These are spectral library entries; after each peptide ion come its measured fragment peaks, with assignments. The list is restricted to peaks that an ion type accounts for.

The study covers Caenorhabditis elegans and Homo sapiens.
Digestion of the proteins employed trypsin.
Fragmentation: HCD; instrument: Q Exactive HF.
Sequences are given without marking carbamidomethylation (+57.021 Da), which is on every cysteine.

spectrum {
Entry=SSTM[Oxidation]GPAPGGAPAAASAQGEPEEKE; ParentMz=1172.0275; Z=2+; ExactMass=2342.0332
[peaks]
1695.777, 100 y18
631.294, 89 y5
1413.648, 78 y14
848.383, 24 y18++
1103.485, 22 y10
930.401, 21 b11
817.358, 20 y7
1016.451, 19 y9
584.264, 18 b7-CH4SO
1174.510, 16 y11
356.145, 15 internal EPE
630.257, 15 b7-H2O
240.134, 14 internal APA
1541.698, 14 y16
451.230, 13 internal PAPGGA
283.140, 13 internal APGG
945.413, 12 y8
648.261, 12 b7
405.200, 12 y3
1245.554, 11 y12
258.107, 10 b3-H2O
1863.845, 10 y20
387.188, 10 y3-H2O
1484.685, 10 y15
620.274, 9 a7
912.385, 9 b11-H2O
276.155, 9 y2
258.143, 8 y2-H2O
405.142, 7 b4-H2O
227.103, 7 internal EP
226.119, 6 internal GPA
249.089, 6 internal TM[Oxidation]
}
Confidence in the match: 99%

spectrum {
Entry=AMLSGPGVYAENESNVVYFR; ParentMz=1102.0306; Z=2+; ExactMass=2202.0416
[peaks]
1490.692, 100 y12
1327.627, 51 y11
485.251, 31 y3
1256.595, 30 y10
203.085, 30 b2
1127.548, 26 y9
1743.844, 21 y15
584.322, 19 y4
884.464, 18 y7
254.149, 17 internal PGV
175.119, 17 y1
1800.872, 15 y16
155.081, 15 internal GP
322.186, 14 y2
175.091, 13 a2
1887.877, 11 y17
1646.761, 11 y14
1589.749, 9 y13
201.123, 9 internal LS
872.421, 9 y15++
212.103, 9 internal GPG
311.173, 8 internal GPGV
614.295, 8 b7
1013.495, 8 y8
683.388, 8 y5
596.289, 7 b7-H2O
316.168, 7 b3
299.135, 6 internal SGPG
403.203, 6 b4
695.349, 6 b8-H2O
258.145, 5 internal LSG
1473.675, 5 y12-NH3
488.248, 5 internal PGVYA
240.134, 4 internal LSG-H2O
1093.501, 4 p-NH3++
1238.593, 4 y10-H2O
}
Confidence in the match: 99%

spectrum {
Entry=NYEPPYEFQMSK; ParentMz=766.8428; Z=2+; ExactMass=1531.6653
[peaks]
250.119, 100 a2
1126.525, 88 y9
278.113, 68 b2
563.766, 54 y9++
407.156, 46 b3
261.088, 45 b2-NH3
136.076, 40 Imm-Y
1029.473, 32 y8
515.242, 21 y8++
640.311, 19 y5
762.349, 15 internal PPYEFQ
487.220, 15 internal YEPP
932.417, 13 y7
129.102, 13 y1-H2O
769.358, 13 y6
147.113, 13 y1
233.129, 12 internal PY-CO
234.145, 12 y2
390.128, 12 b3-NH3
634.292, 10 internal PPYEF
390.168, 10 internal YEP
893.380, 10 b7
365.185, 9 y3
120.081, 8 Imm-F
1108.515, 8 y9-H2O
261.123, 7 internal PY
493.243, 7 y4
293.112, 7 internal YE
389.145, 6 b3-H2O
476.213, 6 y4-NH3
358.178, 6 internal PPY
1109.500, 6 y9-NH3
209.092, 5 internal EP-H2O
276.135, 5 internal FQ
130.086, 5 y1-NH3
199.108, 4 internal EP-CO
227.102, 4 internal EP
537.233, 4 internal PYEF
665.294, 4 internal PYEFQ
216.135, 4 y2-H2O
1237.545, 4 y10-H2O
796.336, 3 internal PYEFQM
}
Confidence in the match: 99%

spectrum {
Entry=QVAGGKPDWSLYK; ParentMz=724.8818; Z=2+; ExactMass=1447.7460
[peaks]
129.102, 100 y1-H2O
200.139, 98 a2
183.113, 56 internal SL-H2O
147.113, 56 y1
908.454, 54 y7
136.076, 49 Imm-Y
310.176, 41 y2
1221.626, 38 y11
716.369, 35 p-NH3++
228.134, 33 b2
186.124, 29 internal GK
130.086, 22 y1-NH3
696.374, 20 y5
715.878, 20 p-H2O++
1150.587, 18 y10
210.124, 18 b2-H2O
611.317, 16 y11++
201.123, 16 internal SL
101.071, 13 a1
281.161, 13 b3-H2O
282.146, 12 b3-NH3
510.292, 11 y4
299.172, 11 b3
211.108, 11 b2-NH3
314.180, 10 internal AGGK
243.143, 10 internal GGK
159.092, 9 Imm-W
226.155, 9 internal KP
423.260, 9 y3
523.302, 8 b6-H2O
399.168, 8 internal PDW
1093.570, 8 y9
486.197, 8 internal PDWS
213.087, 8 internal PD
171.112, 7 internal VA
339.168, 7 b4-NH3
292.165, 7 y2-H2O
599.282, 7 internal PDWSL
}
Confidence in the match: 99%